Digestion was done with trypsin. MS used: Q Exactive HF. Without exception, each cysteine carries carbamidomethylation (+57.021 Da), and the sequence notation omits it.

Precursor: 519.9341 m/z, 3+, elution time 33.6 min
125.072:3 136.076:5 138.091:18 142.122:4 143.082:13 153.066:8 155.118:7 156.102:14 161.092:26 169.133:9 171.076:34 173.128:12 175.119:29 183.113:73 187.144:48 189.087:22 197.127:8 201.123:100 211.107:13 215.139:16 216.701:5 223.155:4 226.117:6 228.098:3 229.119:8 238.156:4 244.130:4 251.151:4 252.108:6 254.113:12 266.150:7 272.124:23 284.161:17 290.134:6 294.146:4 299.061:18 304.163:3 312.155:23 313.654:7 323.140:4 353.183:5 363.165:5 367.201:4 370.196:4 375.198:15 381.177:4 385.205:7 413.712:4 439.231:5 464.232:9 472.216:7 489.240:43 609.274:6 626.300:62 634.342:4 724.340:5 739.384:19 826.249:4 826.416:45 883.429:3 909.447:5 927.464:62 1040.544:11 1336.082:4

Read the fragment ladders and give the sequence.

A neutral mass of 1556.780 Da follows from the precursor at m/z 519.9341 with charge 3+.

From the C-terminus, the y series, with water plus one proton (19.018) as its origin:
y1 175.119: +156.101 = R
y2 304.163: +129.044 = E
y3 375.198: +71.035 = A
y4 489.240: +114.042 = N
y5 626.300: +137.060 = H
y6 739.384: +113.084 = L/I
y7 826.416: +87.032 = S
y8 927.464: +101.048 = T
y9 1040.544: +113.080 = L/I
Last y ion to whole peptide (MH+): 517.24 = a gap of unknown composition

These steps get as far as [gap 517.24]LTSLHNAER, leaving the gaps open. L stands for leucine or isoleucine, which have the same mass.

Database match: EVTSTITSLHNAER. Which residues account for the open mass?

517.24 = EVTST (calculated 517.238)
The peptide's calculated mass is 1556.779 Da.

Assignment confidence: 99%
Matched peaks:
175.119  y1+ +R
304.163  y2+ +E
375.198  y3+ +A
489.240  y4+ +N
626.300  y5+ +H
313.654  y5++
739.384  y6+ +L
370.196  y6++
826.416  y7+ +S
413.712  y7++
927.464  y8+ +T
464.232  y8++
1040.544  y9+ +I
229.119  b2+ +EV
472.216  y4-NH3+
609.274  y5-NH3+
909.447  y8-H2O+
211.107  b2-H2O+
312.155  b3-H2O+
201.123  a2+
161.092  internal-TS-CO
171.076  internal-TS-H2O
187.144  internal-TI-CO
189.087  internal-TS
197.127  internal-TI-H2O
215.139  internal-TI
223.155  internal-LH-CO
251.151  internal-LH
252.108  internal-HN
272.124  internal-TST-H2O
290.134  internal-TST
439.231  internal-TSLH